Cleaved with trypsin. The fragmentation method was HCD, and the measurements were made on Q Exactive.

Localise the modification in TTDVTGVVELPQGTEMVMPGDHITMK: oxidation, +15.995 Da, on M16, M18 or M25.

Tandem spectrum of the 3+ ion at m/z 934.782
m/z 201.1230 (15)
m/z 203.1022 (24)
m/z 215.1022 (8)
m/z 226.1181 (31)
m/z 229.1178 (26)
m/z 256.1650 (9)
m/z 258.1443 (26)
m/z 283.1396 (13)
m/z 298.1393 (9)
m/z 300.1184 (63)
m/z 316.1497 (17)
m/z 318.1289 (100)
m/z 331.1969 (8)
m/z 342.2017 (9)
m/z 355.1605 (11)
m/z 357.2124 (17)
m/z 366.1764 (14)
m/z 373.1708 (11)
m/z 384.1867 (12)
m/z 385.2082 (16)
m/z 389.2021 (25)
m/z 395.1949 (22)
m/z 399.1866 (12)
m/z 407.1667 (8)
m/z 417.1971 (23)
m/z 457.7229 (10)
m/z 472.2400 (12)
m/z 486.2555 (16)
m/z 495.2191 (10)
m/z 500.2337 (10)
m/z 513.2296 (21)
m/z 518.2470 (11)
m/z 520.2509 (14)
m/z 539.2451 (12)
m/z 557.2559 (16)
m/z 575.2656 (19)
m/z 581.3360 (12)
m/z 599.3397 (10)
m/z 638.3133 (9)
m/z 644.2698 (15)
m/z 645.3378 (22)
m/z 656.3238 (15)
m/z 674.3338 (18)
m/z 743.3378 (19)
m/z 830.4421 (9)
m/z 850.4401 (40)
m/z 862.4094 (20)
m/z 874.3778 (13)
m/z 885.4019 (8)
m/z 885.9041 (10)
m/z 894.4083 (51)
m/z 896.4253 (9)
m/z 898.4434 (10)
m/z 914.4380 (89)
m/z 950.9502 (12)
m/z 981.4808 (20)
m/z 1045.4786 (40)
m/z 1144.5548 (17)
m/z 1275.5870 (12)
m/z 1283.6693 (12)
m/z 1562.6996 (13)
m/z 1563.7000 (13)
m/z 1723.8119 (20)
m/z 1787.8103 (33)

With the modification on M25 there is a fit to y3 at 395.1949, y5 at 645.3378 and y8 at 914.4380; with it on M18 there is not. M25, not M16, is consistent with y3 at 395.1949, y8 at 914.4380 and y9 at 1045.4786. Site assignment: M25 (TTDVTGVVELPQGTEMVMPGDHITM(ox)K).

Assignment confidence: confident
Fragment assignments:
int. VT	201.1230
b2	203.1022
int. DV	215.1022
int. PQ	226.1181
int. VE	229.1178
int. GVV	256.1650
int. VTG	258.1443
int. PQG	283.1396
int. TDV-H2O	298.1393
b3-H2O	300.1184
int. TDV	316.1497
b3	318.1289
y3-CH4SO	331.1969
int. VEL	342.2017
int. VTGV	357.2124
int. DHI	366.1764
int. DVTG	373.1708
int. PQGT	384.1867
int. GVVE	385.2082
a4	389.2021
y3	395.1949
b4-H2O	399.1866
int. PGDH	407.1667
b4	417.1971
y8 2+	457.7229
b5-H2O	500.2337
int. PQGTE	513.2296
b5	518.2470
int. PGDHI	520.2509
b6-H2O	557.2559
b6	575.2656
y5-CH4SO	581.3360
int. PQGTEM	644.2698
y5	645.3378
b7-H2O	656.3238
b7	674.3338
y6-NH3	743.3378
y8-CH4SO	850.4401
y16-CH4SO 2+	862.4094
y16-H2O 2+	885.4019
y16-H2O 2+ isotope	885.9041
y16 2+	894.4083
y8-H2O	896.4253
y8	914.4380
y17 2+	950.9502
y9-CH4SO	981.4808
y9	1045.4786
y10	1144.5548
y11	1275.5870
y14	1562.6996
y14 isotope	1563.7000
y16-CH4SO	1723.8119
y16	1787.8103